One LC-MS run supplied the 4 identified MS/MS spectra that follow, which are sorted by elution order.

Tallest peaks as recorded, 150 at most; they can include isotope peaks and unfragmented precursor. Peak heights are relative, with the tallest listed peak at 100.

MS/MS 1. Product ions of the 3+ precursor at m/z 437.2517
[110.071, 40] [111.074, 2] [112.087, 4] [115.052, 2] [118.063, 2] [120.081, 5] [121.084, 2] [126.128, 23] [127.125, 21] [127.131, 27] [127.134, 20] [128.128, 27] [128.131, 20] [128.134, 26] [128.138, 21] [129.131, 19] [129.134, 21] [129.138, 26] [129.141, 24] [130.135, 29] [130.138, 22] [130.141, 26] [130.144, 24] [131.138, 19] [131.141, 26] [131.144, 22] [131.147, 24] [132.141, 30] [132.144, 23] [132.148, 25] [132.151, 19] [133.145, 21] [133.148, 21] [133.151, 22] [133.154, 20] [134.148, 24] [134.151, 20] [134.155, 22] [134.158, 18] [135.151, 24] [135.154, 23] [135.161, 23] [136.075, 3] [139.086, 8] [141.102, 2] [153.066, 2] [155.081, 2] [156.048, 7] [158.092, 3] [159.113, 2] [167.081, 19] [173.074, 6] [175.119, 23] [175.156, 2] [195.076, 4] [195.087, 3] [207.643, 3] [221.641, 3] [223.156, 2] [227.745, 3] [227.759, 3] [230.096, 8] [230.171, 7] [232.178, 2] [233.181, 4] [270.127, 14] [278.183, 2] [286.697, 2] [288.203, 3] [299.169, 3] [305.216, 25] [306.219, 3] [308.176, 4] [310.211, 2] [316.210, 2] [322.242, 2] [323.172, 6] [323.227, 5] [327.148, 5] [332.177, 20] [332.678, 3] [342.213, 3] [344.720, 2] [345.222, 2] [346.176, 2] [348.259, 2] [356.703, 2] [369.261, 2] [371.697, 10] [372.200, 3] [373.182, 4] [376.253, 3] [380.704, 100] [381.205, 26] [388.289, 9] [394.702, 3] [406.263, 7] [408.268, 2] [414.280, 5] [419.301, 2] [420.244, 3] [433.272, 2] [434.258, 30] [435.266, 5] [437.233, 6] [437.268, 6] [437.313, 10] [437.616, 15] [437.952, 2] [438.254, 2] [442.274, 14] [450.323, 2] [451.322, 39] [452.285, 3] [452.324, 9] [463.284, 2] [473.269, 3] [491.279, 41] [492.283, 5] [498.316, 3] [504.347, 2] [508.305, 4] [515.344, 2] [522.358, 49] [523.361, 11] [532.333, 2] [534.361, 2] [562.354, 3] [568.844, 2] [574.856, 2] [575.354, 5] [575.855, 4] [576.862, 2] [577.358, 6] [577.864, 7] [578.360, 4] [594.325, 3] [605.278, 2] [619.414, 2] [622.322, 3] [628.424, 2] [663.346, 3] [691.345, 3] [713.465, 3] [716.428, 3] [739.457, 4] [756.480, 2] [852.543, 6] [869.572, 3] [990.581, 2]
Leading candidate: [TMTpro]-EGMS[Dehydrated]PAK[TMTpro], good
Modified residues: a TMTpro tag on the N-terminus, dehydration on S4 and a TMTpro tag on K7
Explained intensity: 65%
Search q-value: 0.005
Protein: Serine/threonine-protein kinase PRP4 homolog (PRP4K, Q13523)
Explained peaks:
mz,ion
126.128,reporter ion
127.125,reporter ion
127.131,reporter ion
127.134,reporter ion
128.128,reporter ion
128.131,reporter ion
128.134,reporter ion
128.138,reporter ion
129.131,reporter ion
129.134,reporter ion
129.138,reporter ion
129.141,reporter ion
130.135,reporter ion
130.138,reporter ion
130.141,reporter ion
130.144,reporter ion
131.138,reporter ion
131.141,reporter ion
131.144,reporter ion
131.147,reporter ion
132.141,reporter ion
132.144,reporter ion
132.148,reporter ion
132.151,reporter ion
133.145,reporter ion
133.148,reporter ion
133.151,reporter ion
133.154,reporter ion
134.148,reporter ion
134.151,reporter ion
134.155,reporter ion
134.158,reporter ion
135.151,reporter ion
135.154,reporter ion
135.161,reporter ion
305.216,tag ion
306.219,tag ion+i
310.211,y3²⁺
344.720,y4²⁺
406.263,a1
434.258,b1
451.322,y1
452.324,y1+i
463.284,a2
473.269,b2-H2O
491.279,b2
492.283,b2+i
504.347,y2-H2O
522.358,y2
523.361,y2+i
594.325,a3
619.414,y3
622.322,b3
663.346,a4
691.345,b4

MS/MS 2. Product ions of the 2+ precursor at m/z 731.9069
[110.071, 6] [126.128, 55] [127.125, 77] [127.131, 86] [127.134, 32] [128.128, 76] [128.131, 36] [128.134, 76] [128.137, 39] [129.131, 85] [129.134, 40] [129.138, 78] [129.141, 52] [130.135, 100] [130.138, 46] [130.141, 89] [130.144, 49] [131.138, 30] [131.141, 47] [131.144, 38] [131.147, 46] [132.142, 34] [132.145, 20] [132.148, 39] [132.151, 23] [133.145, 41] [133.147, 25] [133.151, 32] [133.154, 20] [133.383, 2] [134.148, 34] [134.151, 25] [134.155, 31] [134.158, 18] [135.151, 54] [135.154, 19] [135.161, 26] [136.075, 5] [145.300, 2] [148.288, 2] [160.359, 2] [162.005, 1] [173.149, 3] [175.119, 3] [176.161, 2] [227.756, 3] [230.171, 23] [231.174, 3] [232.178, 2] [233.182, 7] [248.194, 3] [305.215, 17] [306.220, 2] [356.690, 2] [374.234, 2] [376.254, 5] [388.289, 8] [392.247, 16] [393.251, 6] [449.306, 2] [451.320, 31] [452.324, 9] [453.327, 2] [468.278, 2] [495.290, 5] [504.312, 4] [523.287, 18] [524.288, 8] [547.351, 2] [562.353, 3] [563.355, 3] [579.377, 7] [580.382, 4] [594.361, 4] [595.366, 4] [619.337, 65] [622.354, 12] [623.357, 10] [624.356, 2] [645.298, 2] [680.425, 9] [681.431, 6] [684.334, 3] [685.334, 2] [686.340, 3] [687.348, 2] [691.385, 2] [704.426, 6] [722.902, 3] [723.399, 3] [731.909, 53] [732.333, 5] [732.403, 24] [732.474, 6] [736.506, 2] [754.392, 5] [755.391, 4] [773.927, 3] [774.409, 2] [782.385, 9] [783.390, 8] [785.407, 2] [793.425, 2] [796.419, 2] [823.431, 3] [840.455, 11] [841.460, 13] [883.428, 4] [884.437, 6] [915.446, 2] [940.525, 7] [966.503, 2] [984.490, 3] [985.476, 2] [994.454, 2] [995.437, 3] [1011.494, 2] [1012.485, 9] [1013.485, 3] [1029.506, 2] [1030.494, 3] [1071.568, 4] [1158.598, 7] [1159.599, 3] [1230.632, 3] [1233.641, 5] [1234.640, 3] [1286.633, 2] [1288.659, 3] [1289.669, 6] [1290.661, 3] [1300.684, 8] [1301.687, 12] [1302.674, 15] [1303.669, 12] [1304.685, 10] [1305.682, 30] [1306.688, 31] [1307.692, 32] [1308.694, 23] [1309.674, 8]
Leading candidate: [TMTpro]-SMVC[Carbamidomethyl]TQK[TMTpro] selected as M+1, firm
Modified residues: a TMTpro tag on the N-terminus, carbamidomethylation on C4 and a TMTpro tag on K7
Explained intensity: 77%
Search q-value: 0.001
Protein: DNA repair protein RAD50 (RAD50, Q92878)
Explained peaks:
mz,ion
126.128,reporter ion
127.125,reporter ion
127.131,reporter ion
127.134,reporter ion
128.128,reporter ion
128.131,reporter ion
128.134,reporter ion
128.137,reporter ion
129.131,reporter ion
129.134,reporter ion
129.138,reporter ion
129.141,reporter ion
130.135,reporter ion
130.138,reporter ion
130.141,reporter ion
130.144,reporter ion
131.138,reporter ion
131.141,reporter ion
131.144,reporter ion
131.147,reporter ion
132.142,reporter ion
132.145,reporter ion
132.148,reporter ion
132.151,reporter ion
133.145,reporter ion
133.147,reporter ion
133.151,reporter ion
133.154,reporter ion
134.148,reporter ion
134.151,reporter ion
134.155,reporter ion
134.158,reporter ion
135.151,reporter ion
135.154,reporter ion
135.161,reporter ion
305.215,tag ion
306.220,tag ion+i
392.247,b1
393.251,b1+i
451.320,y1
452.324,y1+i
453.327,y1+2i
495.290,a2
523.287,b2
524.288,b2+i
562.353,y2-NH3
563.355,y2-NH3+i
579.377,y2
580.382,y2+i
594.361,a3
595.366,a3+i
622.354,b3
623.357,b3+i
624.356,b3+2i
680.425,y3
681.431,y3+i
754.392,a4
755.391,a4+i
782.385,b4
783.390,b4+i
823.431,y4-NH3
840.455,y4
841.460,y4+i
883.428,b5
884.437,b5+i
994.454,b6-NH3
1011.494,b6

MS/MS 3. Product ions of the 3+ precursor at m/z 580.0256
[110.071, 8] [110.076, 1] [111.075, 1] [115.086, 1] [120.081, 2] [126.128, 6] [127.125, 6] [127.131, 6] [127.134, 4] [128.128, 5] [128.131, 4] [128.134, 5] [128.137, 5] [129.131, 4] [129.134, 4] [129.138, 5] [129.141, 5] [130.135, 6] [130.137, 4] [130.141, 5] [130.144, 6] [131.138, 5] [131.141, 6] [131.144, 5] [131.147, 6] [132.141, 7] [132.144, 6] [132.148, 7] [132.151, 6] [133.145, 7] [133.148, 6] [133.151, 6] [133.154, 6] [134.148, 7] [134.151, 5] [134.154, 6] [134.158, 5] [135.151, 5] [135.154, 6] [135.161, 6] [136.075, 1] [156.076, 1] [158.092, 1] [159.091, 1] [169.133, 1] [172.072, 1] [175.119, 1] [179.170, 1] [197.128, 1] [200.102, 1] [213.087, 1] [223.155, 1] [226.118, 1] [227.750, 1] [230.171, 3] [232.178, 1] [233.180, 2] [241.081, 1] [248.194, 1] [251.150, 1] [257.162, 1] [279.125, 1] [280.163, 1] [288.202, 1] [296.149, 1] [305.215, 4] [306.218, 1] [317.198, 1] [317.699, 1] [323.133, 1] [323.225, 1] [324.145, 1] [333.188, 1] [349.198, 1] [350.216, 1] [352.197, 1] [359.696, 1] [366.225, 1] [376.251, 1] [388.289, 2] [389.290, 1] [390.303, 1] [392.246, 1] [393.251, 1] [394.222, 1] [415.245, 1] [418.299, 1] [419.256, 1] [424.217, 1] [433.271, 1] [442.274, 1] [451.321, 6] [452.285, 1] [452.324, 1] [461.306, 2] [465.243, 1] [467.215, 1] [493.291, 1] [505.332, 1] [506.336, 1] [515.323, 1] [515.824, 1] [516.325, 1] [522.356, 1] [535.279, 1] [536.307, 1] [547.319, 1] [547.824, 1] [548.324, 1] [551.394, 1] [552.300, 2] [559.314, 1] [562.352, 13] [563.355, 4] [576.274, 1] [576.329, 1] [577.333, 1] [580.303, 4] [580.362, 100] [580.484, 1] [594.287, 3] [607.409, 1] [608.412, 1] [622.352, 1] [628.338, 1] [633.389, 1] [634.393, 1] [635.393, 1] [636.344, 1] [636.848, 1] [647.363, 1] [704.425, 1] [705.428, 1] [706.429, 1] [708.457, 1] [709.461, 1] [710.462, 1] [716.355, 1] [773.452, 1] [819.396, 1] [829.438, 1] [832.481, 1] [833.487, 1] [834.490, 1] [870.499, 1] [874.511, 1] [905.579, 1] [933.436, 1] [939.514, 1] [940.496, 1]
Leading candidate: [TMTpro]-SLQAQPVTGVK[TMTpro] selected as M+2, good
Modified residues: a TMTpro tag on the N-terminus and a TMTpro tag on K11
Explained intensity: 54%
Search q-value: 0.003
Protein: Adhesion G protein-coupled receptor A3 (ADGRA3, Q8IWK6)
Explained peaks:
mz,ion
126.128,reporter ion
127.125,reporter ion
127.131,reporter ion
127.134,reporter ion
128.128,reporter ion
128.131,reporter ion
128.134,reporter ion
128.137,reporter ion
129.131,reporter ion
129.134,reporter ion
129.138,reporter ion
129.141,reporter ion
130.135,reporter ion
130.137,reporter ion
130.141,reporter ion
130.144,reporter ion
131.138,reporter ion
131.141,reporter ion
131.144,reporter ion
131.147,reporter ion
132.141,reporter ion
132.144,reporter ion
132.148,reporter ion
132.151,reporter ion
133.145,reporter ion
133.148,reporter ion
133.151,reporter ion
133.154,reporter ion
134.148,reporter ion
134.151,reporter ion
134.154,reporter ion
134.158,reporter ion
135.151,reporter ion
135.154,reporter ion
135.161,reporter ion
305.215,tag ion
306.218,tag ion+i
392.246,b1
393.251,b1+i
451.321,y1
452.324,y1+i
505.332,b2
506.336,b2+i
607.409,y3
608.412,y3+i
633.389,b3
634.393,b3+i
635.393,b3+2i
704.425,b4
705.428,b4+i
706.429,b4+2i
708.457,y4
709.461,y4+i
710.462,y4+2i
832.481,b5
833.487,b5+i
834.490,b5+2i

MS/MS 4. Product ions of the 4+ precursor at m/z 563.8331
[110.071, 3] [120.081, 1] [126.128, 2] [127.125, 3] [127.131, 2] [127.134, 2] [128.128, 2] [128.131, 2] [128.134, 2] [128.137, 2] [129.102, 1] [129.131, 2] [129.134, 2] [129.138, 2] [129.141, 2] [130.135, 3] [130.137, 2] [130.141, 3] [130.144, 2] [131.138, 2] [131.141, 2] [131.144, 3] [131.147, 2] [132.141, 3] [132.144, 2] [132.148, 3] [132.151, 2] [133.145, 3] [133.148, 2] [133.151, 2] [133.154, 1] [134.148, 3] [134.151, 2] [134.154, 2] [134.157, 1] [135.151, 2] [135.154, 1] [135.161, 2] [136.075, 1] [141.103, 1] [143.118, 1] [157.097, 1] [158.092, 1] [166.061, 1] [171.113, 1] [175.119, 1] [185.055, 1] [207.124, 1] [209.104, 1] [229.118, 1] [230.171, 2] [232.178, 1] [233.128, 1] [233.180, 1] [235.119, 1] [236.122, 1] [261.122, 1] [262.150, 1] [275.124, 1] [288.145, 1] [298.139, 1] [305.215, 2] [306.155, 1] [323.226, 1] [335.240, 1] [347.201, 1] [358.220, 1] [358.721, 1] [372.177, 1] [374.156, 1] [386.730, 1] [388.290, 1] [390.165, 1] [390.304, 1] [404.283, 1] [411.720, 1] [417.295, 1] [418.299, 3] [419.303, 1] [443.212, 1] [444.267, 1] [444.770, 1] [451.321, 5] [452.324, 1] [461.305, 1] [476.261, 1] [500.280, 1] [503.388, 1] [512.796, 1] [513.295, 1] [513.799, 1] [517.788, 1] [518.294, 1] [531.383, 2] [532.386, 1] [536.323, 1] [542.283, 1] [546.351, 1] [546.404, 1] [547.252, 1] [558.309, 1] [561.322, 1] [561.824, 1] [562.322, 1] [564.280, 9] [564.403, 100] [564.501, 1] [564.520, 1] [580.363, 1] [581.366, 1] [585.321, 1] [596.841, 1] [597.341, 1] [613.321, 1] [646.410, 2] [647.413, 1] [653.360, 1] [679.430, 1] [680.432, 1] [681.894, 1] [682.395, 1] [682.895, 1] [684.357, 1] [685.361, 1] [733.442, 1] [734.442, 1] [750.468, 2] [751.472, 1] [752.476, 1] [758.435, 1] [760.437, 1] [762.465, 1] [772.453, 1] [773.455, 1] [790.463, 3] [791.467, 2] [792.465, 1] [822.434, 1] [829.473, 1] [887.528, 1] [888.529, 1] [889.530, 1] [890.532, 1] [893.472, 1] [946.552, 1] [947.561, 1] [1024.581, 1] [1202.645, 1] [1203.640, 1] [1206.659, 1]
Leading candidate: [TMTpro]-LIDSGVGLAPHHAVEK[TMTpro] selected as M+1, firm
Modified residues: a TMTpro tag on the N-terminus and a TMTpro tag on K16
Explained intensity: 50%
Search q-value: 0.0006
Protein: Lysine-specific demethylase 5A (KDM5A, P29375)
Explained peaks:
mz,ion
110.071,immonium H
126.128,reporter ion
127.125,reporter ion
127.131,reporter ion
127.134,reporter ion
128.128,reporter ion
128.131,reporter ion
128.134,reporter ion
128.137,reporter ion
129.102,internal GV-CO
129.131,reporter ion
129.134,reporter ion
129.138,reporter ion
129.141,reporter ion
130.135,reporter ion
130.137,reporter ion
130.141,reporter ion
130.144,reporter ion
131.138,reporter ion
131.141,reporter ion
131.144,reporter ion
131.147,reporter ion
132.141,reporter ion
132.144,reporter ion
132.148,reporter ion
132.151,reporter ion
133.145,reporter ion
133.148,reporter ion
133.151,reporter ion
133.154,reporter ion
134.148,reporter ion
134.151,reporter ion
134.154,reporter ion
134.157,reporter ion
135.151,reporter ion
135.154,reporter ion
135.161,reporter ion
143.118,internal GL-CO
157.097,internal GV
171.113,internal GL
207.124,internal PH-CO
209.104,internal HA
229.118,internal ID
235.119,internal PH
236.122,internal PH+i
275.124,internal HH
305.215,tag ion
306.155,internal APH
372.177,internal PHH
390.304,a1
418.299,b1
419.303,b1+i
443.212,internal APHH
444.267,y5²⁺
444.770,y5²⁺+i
451.321,y1
452.324,y1+i
503.388,a2
512.796,y6²⁺
513.295,y6²⁺+i
513.799,y6²⁺+2i
531.383,b2
532.386,b2+i
542.283,internal PHHAV
561.322,y7²⁺
561.824,y7²⁺+i
562.322,y7²⁺+2i
580.363,y2
581.366,y2+i
596.841,y8²⁺
597.341,y8²⁺+i
646.410,b3
647.413,b3+i
679.430,y3
680.432,y3+i
681.894,y10²⁺
682.395,y10²⁺+i
682.895,y10²⁺+2i
733.442,b4
734.442,b4+i
750.468,y4
751.472,y4+i
752.476,y4+2i
762.465,a5
772.453,b5-H2O
773.455,b5-H2O+i
790.463,b5
791.467,b5+i
792.465,b5+2i
887.528,y5
888.529,y5+i
889.530,y5+2i
890.532,y5+3i
946.552,b7
947.561,b7+i
1024.581,y6

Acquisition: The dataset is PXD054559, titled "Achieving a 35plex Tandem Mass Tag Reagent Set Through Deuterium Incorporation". The sample originates from Homo sapiens. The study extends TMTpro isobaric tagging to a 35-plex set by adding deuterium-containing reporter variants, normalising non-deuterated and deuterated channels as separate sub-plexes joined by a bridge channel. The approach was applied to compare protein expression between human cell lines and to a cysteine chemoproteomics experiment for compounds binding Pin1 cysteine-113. The sample: material: cells. Protein cleavage by trypsin. Spectra were acquired by HCD fragmentation.